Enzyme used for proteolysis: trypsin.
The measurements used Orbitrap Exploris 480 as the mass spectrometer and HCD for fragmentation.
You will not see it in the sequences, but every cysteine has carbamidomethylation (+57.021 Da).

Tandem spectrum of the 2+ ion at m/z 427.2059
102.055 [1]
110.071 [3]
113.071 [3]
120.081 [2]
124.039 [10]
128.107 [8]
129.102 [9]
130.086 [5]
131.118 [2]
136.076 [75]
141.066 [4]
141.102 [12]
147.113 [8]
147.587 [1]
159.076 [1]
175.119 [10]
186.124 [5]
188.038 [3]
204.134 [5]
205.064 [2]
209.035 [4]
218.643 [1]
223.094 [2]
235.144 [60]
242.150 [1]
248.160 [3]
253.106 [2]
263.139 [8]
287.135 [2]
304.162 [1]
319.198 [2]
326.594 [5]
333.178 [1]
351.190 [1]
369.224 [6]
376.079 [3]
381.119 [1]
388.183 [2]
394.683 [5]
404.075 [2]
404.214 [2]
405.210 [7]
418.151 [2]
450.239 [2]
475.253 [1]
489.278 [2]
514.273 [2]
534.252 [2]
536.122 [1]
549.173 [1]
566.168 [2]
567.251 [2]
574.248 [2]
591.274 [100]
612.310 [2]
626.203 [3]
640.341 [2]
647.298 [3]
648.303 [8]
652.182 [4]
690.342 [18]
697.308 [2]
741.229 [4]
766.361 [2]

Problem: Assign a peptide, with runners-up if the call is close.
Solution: YVGETER
Confidence: high

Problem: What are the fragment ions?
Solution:
102.055 imm E
136.076 imm Y
175.119 y1
235.144 a2
263.139 b2
287.135 y2-NH3
304.162 y2
388.183 y3-NH3
405.210 y3
534.252 y4
574.248 y5-NH3
591.274 y5
690.342 y6

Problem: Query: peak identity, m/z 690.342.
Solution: The peak at m/z 690.342 comes from y6, that is, the last 6 residues (VGETER), charge 1+.

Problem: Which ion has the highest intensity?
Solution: m/z 591.274 corresponds to y5, i.e. the last 5 residues (GETER), charge 1+.